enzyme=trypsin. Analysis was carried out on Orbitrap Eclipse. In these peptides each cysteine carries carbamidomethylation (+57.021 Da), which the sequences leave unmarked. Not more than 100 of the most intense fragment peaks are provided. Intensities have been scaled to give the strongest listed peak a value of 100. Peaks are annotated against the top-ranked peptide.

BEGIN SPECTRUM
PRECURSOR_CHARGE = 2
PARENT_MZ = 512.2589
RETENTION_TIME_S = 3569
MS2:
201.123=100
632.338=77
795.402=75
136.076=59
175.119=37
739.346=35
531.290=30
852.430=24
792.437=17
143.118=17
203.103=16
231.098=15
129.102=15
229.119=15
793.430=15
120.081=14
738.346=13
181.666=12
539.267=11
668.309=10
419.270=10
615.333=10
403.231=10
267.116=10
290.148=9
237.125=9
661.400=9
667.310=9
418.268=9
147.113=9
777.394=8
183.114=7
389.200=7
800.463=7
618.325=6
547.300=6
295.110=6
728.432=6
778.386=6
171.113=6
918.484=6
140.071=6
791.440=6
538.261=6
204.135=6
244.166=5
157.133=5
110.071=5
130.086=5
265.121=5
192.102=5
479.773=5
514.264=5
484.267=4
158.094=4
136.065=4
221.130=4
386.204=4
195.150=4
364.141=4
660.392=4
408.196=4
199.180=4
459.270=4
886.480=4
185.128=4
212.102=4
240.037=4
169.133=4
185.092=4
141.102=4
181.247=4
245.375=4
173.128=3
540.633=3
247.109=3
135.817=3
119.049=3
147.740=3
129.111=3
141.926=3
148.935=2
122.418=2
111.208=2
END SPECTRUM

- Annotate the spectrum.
  136.076  immonium Y
158.094  y1-17
175.119  y1
201.123  a2
229.119  b2
237.125  YT-28 internal
247.109  YT-18 internal
265.121  YT internal
290.148  y2
386.204  y3-17
389.200  y6-18^2+
403.231  y3
514.264  y4-17
531.290  y4
632.338  y5
777.394  y6-18
795.402  y6

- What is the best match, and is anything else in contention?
  DLYTQIDR (high, 99%)

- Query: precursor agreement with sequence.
  The computed m/z is 512.2589; the error is therefore 0.0 ppm.

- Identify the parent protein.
  Copper transporter MctB (mctB, P9WJ83), residues 43 to 50.

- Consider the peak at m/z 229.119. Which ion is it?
  m/z 229.119 is b2: the first 2 residues (DL), charge 1+.